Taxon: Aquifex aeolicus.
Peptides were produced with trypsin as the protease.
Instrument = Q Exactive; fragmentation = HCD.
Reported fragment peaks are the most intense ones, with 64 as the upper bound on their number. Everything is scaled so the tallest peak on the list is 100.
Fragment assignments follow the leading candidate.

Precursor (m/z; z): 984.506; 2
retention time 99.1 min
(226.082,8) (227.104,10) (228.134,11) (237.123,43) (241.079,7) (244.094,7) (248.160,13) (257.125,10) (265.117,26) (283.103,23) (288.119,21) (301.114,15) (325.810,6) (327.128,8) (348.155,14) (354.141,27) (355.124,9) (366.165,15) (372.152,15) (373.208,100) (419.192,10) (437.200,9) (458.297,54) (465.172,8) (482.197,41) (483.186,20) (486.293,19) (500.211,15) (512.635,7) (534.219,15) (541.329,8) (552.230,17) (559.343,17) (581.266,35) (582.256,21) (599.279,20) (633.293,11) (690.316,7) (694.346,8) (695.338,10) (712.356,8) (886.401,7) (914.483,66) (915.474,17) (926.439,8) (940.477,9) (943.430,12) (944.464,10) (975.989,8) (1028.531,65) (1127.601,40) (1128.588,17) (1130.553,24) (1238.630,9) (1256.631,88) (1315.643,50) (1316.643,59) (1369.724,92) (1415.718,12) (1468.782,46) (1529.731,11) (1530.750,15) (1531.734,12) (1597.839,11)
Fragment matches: y2 +TK 248.160 | y4 +PI 458.297 | y5 +T 559.343 | y8 +PEE 914.483 | y9 +N 1028.531 | y10 +V 1127.601 | y11 +E 1256.631 | y12 +I 1369.724 | y13 +V 1468.782 | b2 +EN 244.094 | b3 +G 301.114 | b4 +A 372.152 | b5 +Q 500.211 | b6 +V 599.279 | b7 +I 712.356 | b9 +EV 940.477 | y5-H2O 541.329 | y11-H2O 1238.630 | b2-H2O 226.082 | b3-H2O 283.103 | b4-H2O 354.141 | b4-NH3 355.124 | b5-H2O 482.197 | b5-NH3 483.186 | b6-H2O 581.266 | b6-NH3 582.256 | b7-H2O 694.346 | b7-NH3 695.338 | parent-NH3++ 975.989 | internal-PE 227.104 | internal-QV 228.134 | internal-GAQ 257.125
Call: ENGAQVIEVNPEETPITK
P(correct): 90%
Modified residues: none
Formula: C84H138N22O32
Theoretical neutral mass: 1966.9848 Da
Matched intensity: 58%
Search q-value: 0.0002
Taxon: Aquifex aeolicus
Measured neutral mass: 1966.997 Da